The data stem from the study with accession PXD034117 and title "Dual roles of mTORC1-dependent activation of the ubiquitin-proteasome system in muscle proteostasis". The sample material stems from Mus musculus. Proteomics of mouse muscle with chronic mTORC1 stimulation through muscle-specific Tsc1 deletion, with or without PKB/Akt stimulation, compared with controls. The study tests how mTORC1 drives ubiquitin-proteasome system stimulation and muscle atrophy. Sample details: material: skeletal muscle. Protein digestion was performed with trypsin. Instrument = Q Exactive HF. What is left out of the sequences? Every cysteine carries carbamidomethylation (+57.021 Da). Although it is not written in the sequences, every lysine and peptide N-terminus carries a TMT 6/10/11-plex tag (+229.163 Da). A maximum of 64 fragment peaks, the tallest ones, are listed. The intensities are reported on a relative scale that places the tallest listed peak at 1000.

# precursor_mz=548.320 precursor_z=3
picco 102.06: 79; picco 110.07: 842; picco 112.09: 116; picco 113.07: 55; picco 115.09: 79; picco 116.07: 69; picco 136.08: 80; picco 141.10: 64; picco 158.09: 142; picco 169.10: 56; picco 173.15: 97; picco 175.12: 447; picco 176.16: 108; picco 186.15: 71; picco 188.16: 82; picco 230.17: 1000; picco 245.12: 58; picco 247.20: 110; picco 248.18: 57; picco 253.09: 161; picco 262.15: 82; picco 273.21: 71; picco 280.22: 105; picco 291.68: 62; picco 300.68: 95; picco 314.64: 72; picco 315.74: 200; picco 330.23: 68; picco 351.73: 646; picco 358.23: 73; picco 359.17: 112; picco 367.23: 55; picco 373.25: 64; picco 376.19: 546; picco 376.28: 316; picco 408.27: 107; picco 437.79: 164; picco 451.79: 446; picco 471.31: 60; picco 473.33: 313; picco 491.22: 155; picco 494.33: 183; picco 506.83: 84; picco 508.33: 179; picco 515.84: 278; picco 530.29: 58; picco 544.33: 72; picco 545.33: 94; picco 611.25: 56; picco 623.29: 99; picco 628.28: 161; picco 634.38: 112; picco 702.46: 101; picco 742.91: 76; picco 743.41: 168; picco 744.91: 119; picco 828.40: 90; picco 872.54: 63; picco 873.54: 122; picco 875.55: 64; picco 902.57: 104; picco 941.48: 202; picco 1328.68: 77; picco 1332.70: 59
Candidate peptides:
#1 KDLSIHDNSR (prob. 0.90)
Modified residues: only the fixed ones
Chemical formula: C64[13C]8H121N19[15N]2O22
Share of listed intensity explained: 58%
From protein: Protein unc-45 homolog B (Unc45b, Q8CGY6)
Location: 310-319
Neutral mass: 1641.938 Da
Order not fixed by the main ion series: K1-D2
Marked peaks:
y1: 175.12
y2: 262.15
y3: 376.19
y4: 491.22
y5: 628.28
y5 2+: 314.64
y7: 828.40
y8: 941.48
b2: 702.46
b2 2+: 351.73
b3 2+: 408.27
b4: 902.57
b4 2+: 451.79
b5 2+: 508.33
b7 2+: 634.38
y1-NH3: 158.09
y2-NH3: 245.12
y3-NH3: 359.17
y5-NH3: 611.25
int. HD: 253.09
immonium H: 110.07
immonium R-NH3: 112.09
whole tag: 230.17